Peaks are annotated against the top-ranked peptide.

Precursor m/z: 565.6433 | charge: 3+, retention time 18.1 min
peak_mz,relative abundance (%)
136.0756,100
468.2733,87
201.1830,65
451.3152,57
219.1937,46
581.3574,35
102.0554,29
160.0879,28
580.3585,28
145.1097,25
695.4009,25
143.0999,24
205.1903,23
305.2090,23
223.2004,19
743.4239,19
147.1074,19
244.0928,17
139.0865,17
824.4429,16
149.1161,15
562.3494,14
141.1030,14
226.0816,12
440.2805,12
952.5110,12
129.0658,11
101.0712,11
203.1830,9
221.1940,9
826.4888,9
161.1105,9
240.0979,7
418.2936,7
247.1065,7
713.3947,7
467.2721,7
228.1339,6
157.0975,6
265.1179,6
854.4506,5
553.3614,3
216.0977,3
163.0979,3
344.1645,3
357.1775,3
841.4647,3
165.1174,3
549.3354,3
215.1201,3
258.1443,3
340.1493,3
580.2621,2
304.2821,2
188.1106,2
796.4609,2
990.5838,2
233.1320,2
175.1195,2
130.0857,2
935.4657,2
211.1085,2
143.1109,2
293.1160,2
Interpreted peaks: [(451.32, "y1+ +K[iTRAQ8plex]"), (580.36, "y2+ +E"), (743.42, "y3+ +Y"), (468.27, "b1+ +[iTRAQ8plex]-Y"), (581.36, "b2+ +I"), (695.40, "b3+ +N"), (824.44, "b4+ +E"), (562.35, "y2-H2O+"), (854.45, "y4-NH3+"), (935.47, "b5-NH3+"), (440.28, "a1+"), (553.36, "a2+"), (216.10, "internal NE-CO"), (226.08, "internal NE-H2O"), (228.13, "internal IN"), (244.09, "internal NE"), (357.18, "internal INE"), (101.07, "imm Q"), (102.06, "imm E"), (136.08, "imm Y"), (305.21, "tag ion")]
Possible identities: {"[iTRAQ8plex]-YINEQYEK[iTRAQ8plex]": "very high, 99%"}
Elemental formula: C63[13C]14H119N17[15N]2O23
Monoisotopic mass: 1693.9137 Da
Neutral mass: 1693.908 Da
Order taken from the database: none

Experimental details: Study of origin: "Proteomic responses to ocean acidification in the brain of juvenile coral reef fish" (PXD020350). The sample is from Acanthochromis polyacanthus. Recorded for this sample: material: whole brain; time: juvenile, 5 weeks old; extract: protein, tryptic peptides, SCX fractionated; mixed channels: control and elevated CO2 (short-term, long-term, inter-generational) for sensitive and tolerant parental phenotypes. Enzyme used for proteolysis: trypsin. MS instrument: Q Exactive HF.